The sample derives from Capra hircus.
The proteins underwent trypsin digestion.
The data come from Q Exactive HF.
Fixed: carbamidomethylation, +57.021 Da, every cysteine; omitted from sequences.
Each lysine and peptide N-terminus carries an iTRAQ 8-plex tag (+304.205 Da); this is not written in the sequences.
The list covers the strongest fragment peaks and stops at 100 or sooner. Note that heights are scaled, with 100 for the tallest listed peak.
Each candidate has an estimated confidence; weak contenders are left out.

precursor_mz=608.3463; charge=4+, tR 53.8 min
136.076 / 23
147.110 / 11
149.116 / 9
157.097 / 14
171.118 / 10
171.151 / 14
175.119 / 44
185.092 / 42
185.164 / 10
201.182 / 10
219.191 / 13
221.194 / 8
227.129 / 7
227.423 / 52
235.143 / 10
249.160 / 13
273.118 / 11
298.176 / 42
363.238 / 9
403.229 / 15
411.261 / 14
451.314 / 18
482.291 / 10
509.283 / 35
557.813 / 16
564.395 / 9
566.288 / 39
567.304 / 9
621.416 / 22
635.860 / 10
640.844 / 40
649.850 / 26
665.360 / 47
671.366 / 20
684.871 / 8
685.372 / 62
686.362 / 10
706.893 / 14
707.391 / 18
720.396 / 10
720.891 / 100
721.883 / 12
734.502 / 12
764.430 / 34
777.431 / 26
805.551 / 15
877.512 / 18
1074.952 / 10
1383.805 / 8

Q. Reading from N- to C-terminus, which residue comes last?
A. Arginine, i.e. R.

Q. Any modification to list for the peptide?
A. No modifications to list.

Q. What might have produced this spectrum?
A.
1. GVSSRPEPPSAAILVVYLDR 99%

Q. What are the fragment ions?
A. b12 2+ (720.891) | b11 2+ (685.372) | y5 (665.360) | y1 (175.119) | int PS (185.092) | b10-H2O 2+ (640.844) | y4 (566.288) | b7 2+ (509.283) | y6 (764.430) | b10 2+ (649.850) | b13 2+ (777.431) | imm(Y) (136.076) | y7 (877.512) | b8 2+ (557.813) | y3 (403.229) | int PS-CO (157.097) | y2-NH3 (273.118)

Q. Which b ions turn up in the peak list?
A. b7, b8, b10, b11, b12 and b13.